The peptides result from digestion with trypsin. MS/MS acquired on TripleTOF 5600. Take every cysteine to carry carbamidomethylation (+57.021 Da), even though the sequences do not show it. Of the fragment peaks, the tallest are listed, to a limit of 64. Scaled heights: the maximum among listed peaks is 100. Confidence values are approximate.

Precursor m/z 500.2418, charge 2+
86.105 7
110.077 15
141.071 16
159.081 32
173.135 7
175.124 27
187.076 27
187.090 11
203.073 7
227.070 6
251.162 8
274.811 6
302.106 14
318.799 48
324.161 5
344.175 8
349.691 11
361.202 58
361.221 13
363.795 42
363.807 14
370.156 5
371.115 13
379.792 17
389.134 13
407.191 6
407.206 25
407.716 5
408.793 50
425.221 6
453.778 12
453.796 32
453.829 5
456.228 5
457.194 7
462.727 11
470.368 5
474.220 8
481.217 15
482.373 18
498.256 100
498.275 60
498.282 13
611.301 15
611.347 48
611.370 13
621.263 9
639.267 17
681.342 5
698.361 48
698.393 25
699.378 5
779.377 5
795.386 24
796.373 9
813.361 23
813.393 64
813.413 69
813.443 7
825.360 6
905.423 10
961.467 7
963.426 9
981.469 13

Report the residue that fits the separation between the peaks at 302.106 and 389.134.
The spacing of 87.028 matches serine (S), whose residue mass is 87.032.

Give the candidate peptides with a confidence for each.
GEDSLHWR - 99%

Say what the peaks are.
a2 = 159.081 | y1 = 175.124 | b2 = 187.076 | b3 = 302.106 | y2-NH3 = 344.175 | y5++ = 349.691 | y2 = 361.202 | b4-H2O = 371.115 | b4 = 389.134 | y6++ = 407.206 | y7-H2O++ = 462.727 | y3-NH3 = 481.217 | y3 = 498.256 | y4 = 611.347 | b6-H2O = 621.263 | b6 = 639.267 | y5-NH3 = 681.342 | y5 = 698.361 | y6-H2O = 795.386 | y6-NH3 = 796.373 | y6 = 813.393 | b7 = 825.360